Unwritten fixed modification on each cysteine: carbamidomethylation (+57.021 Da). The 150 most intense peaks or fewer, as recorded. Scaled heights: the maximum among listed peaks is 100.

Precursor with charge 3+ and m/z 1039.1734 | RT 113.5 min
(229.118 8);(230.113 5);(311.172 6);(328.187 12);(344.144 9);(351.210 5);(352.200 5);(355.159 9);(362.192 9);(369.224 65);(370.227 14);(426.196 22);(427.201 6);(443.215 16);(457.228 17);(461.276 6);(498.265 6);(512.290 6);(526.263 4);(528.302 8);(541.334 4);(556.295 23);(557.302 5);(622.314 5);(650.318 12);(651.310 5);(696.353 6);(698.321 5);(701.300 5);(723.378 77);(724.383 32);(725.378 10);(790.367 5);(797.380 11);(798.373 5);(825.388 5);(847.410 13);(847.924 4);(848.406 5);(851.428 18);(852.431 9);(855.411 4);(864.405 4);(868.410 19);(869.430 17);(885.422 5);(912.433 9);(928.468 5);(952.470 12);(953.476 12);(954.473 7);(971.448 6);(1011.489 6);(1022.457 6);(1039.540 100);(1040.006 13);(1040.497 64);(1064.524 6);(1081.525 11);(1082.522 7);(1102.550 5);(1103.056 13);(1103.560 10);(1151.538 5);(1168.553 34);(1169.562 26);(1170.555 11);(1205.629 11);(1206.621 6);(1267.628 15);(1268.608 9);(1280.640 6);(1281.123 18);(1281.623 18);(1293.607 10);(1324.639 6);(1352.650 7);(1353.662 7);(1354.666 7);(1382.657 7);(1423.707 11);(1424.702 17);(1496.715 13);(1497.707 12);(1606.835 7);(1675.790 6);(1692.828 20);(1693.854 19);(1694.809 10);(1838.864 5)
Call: LDLDVPDSGPPVFAPVNDVSETQPQEPPR 99%
Chemical formula: C137H211N35O48
Theoretical neutral mass: 3114.5146 Da
Error: -5.2 ppm
Backbone bonds with an ion: 18 of 28
Ion assignments: b2 = 229.118 | internal TQ = 230.113 | internal PVN = 311.172 | internal LDV = 328.187 | internal DLD = 344.144 | y3-NH3 = 352.200 | internal PQE = 355.159 | y6(2+) = 362.192 | y3 = 369.224 | y3 13C = 370.227 | internal PVND = 426.196 | internal PVND 13C = 427.201 | internal DLDV = 443.215 | b4 = 457.228 | y4 = 498.265 | internal PPVFA = 512.290 | a5 = 528.302 | b5 = 556.295 | b5 13C = 557.302 | y6 = 723.378 | y6 13C = 724.383 | y14(2+) = 798.373 | y7 = 851.428 | y7 13C = 852.431 | b8 = 855.411 | b9 = 912.433 | y8 = 952.470 | y8 13C = 953.476 | y8 13C2 = 954.473 | y9 = 1081.525 | y9 13C = 1082.522 | y20(2+) = 1102.550 | y20(2+) 13C = 1103.056 | y20(2+) 13C2 = 1103.560 | y10-NH3 = 1151.538 | y10 = 1168.553 | y10 13C = 1169.562 | y10 13C2 = 1170.555 | y11 = 1267.628 | y24(2+) = 1280.640 | b13 = 1352.650 | b13 13C = 1353.662 | b13 13C2 = 1354.666 | y12 = 1382.657 | b14 = 1423.707 | b14 13C = 1424.702 | y13 = 1496.715 | y13 13C = 1497.707 | y15-NH3 = 1675.790 | y15 = 1692.828

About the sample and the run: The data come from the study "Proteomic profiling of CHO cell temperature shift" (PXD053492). The origin of the sample is Cricetulus griseus. enzyme=trypsin. The fragmentation method was HCD, and the measurements were made on Orbitrap Eclipse.